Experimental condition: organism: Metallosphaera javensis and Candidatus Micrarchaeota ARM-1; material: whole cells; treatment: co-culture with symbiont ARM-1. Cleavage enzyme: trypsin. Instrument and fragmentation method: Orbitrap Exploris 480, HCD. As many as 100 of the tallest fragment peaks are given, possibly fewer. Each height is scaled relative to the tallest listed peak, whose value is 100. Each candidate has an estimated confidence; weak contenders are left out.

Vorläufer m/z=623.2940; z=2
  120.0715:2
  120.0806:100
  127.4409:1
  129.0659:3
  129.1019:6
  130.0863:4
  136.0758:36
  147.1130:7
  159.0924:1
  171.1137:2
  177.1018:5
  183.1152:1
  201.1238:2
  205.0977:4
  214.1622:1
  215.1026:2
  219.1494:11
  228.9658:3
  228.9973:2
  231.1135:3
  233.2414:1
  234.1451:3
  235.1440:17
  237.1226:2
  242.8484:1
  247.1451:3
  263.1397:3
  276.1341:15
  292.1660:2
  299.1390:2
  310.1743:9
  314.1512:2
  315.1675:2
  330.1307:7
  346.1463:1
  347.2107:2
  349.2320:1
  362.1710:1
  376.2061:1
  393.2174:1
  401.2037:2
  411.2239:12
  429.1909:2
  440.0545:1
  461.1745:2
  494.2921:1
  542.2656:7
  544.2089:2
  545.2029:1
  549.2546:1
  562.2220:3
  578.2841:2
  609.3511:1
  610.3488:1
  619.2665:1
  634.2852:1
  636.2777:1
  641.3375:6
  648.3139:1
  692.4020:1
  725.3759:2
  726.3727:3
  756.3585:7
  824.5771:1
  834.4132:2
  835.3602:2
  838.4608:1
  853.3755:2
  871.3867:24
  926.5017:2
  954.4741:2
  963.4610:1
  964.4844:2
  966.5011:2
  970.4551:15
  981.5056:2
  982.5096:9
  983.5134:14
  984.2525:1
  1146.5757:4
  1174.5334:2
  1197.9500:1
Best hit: AGFVDDVMTYK
P(correct): 99%
Modifications: none | Molecular formula: C56H84N12O18S | Mass error: -1.0 ppm | Matched intensity: 69% | Backbone bonds with an ion: 9 of 10 | Residues whose order the peaks leave open: A1-G2
Matched peaks: 120.0806 imm F, 129.0659 b2, 129.1019 y1-H2O, 130.0863 y1-NH3, 136.0758 imm Y, 147.1130 y1, 177.1018 int GF-CO, 205.0977 int GF, 215.1026 int VD, 219.1494 int FV-CO, 247.1451 int FV, 276.1341 b3, 292.1660 y2-H2O, 310.1743 y2, 330.1307 int VDD, 362.1710 int FVD, 393.2174 y3-H2O, 411.2239 y3, 542.2656 y4, 641.3375 y5, 756.3585 y6, 835.3602 b8, 853.3755 y7-H2O, 871.3867 y7, 970.4551 y8